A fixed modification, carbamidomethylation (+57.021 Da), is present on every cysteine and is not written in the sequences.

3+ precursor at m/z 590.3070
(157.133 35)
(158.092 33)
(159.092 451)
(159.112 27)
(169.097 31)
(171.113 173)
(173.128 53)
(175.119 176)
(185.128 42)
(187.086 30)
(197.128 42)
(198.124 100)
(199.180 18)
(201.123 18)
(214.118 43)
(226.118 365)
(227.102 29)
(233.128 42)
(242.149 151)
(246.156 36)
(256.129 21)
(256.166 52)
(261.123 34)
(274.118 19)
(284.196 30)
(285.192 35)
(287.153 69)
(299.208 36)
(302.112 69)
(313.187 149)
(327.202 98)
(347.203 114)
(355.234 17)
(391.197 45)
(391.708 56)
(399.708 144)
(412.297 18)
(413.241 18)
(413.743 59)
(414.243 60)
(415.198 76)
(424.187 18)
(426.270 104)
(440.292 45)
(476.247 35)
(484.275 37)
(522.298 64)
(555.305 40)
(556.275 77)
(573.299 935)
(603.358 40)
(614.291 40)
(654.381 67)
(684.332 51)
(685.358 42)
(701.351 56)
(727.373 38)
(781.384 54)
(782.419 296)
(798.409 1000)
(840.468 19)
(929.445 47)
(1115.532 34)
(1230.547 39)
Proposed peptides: {"VAAAILDWMPQPETAR": 0.99}
Molecular formula: C79H125N21O23S
Calculated monoisotopic mass: 1767.8978 Da
Mass error: +0.8 ppm
Matched intensity: 80%
Backbone bonds with an ion: 14 of 15
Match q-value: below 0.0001
Protein match: Hydrolase, alpha/beta fold family (SPO1258, Q5LU02)
Protein positions: 284-299
Species: Ruegeria pomeroyi
Neutral mass: 1767.899 Da
Order taken from the database: V1-A2
What each peak is:
(157.133 35) "int. AI-28"
(158.092 33) "y(1)-17"
(159.092 451) "immonium W"
(159.112 27) "?"
(169.097 31) "?"
(171.113 173) "b(2)"
(173.128 53) "?"
(175.119 176) "y(1)"
(185.128 42) "int. AI"
(187.086 30) "?"
(197.128 42) "?"
(198.124 100) "int. PQ-28"
(199.180 18) "?"
(201.123 18) "?"
(214.118 43) "int. AAA"
(226.118 365) "int. PQ"
(227.102 29) "int. PE"
(233.128 42) "?"
(242.149 151) "b(3)"
(246.156 36) "y(2)"
(256.129 21) "?"
(256.166 52) "int. AAI"
(261.123 34) "?"
(274.118 19) "int. DW-28"
(284.196 30) "?"
(285.192 35) "a(4)"
(287.153 69) "y(5)^2"
(299.208 36) "?"
(302.112 69) "int. DW"
(313.187 149) "b(4)"
(327.202 98) "int. AAAI"
(347.203 114) "y(3)"
(355.234 17) "?"
(391.197 45) "y(7)-17^2"
(391.708 56) "?"
(399.708 144) "y(7)^2"
(412.297 18) "?"
(413.241 18) "int. AILD"
(413.743 59) "?"
(414.243 60) "?"
(415.198 76) "int. LDW"
(424.187 18) "?"
(426.270 104) "b(5)"
(440.292 45) "?"
(476.247 35) "y(4)"
(484.275 37) "?"
(522.298 64) "?"
(555.305 40) "?"
(556.275 77) "y(5)-17"
(573.299 935) "y(5)"
(603.358 40) "?"
(614.291 40) "?"
(654.381 67) "b(7)"
(684.332 51) "y(6)-17"
(685.358 42) "?"
(701.351 56) "y(6)"
(727.373 38) "?"
(781.384 54) "y(7)-17"
(782.419 296) "?"
(798.409 1000) "y(7)"
(840.468 19) "b(8)"
(929.445 47) "y(8)"
(1115.532 34) "y(9)"
(1230.547 39) "y(10)"

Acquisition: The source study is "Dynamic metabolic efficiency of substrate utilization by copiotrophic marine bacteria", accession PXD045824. Organisms in this study: Alteromonas macleodii and Ruegeria pomeroyi DSS-3. The sample: strain: DSS-3; material: cells; medium: acetate. Protein cleavage by trypsin. The instrument in this experiment was Orbitrap Fusion.